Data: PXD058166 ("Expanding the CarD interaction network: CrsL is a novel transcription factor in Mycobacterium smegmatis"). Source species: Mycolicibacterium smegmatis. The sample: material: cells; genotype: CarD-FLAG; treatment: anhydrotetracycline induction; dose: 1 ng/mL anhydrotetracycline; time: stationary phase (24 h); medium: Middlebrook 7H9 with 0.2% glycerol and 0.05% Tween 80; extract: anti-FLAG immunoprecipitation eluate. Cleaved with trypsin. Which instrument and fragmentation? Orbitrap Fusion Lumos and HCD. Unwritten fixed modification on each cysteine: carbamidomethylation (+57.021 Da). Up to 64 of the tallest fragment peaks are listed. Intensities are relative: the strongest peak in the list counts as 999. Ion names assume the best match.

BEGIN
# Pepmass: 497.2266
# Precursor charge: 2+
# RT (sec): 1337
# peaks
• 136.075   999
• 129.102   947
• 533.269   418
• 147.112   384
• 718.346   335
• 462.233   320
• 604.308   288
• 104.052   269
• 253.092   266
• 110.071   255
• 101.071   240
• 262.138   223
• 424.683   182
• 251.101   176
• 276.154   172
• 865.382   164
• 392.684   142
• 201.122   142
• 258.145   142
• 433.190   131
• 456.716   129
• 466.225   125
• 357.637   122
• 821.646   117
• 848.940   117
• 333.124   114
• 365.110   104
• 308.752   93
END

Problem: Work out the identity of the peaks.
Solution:
147.112,y(1)
276.154,y(2)
462.233,y(3)
533.269,y(4)
604.308,y(5)
718.346,y(6)
865.382,y(7)
433.190,y(7)(2+)
129.102,y(1)-H2O
258.145,y(2)-H2O
424.683,y(7)-NH3(2+)
101.071,a(2)
333.124,internal-AM(+15.99)N
104.052,immonium M

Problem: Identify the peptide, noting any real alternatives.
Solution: GAM(+15.99)NAAWEK - 99%

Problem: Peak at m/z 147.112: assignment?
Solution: The peak at m/z 147.112 is assigned to y(1), which represents the last residue (K), charge 1+.

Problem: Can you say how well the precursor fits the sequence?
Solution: Theoretical m/z = 497.2266, thus error = +0.1 ppm.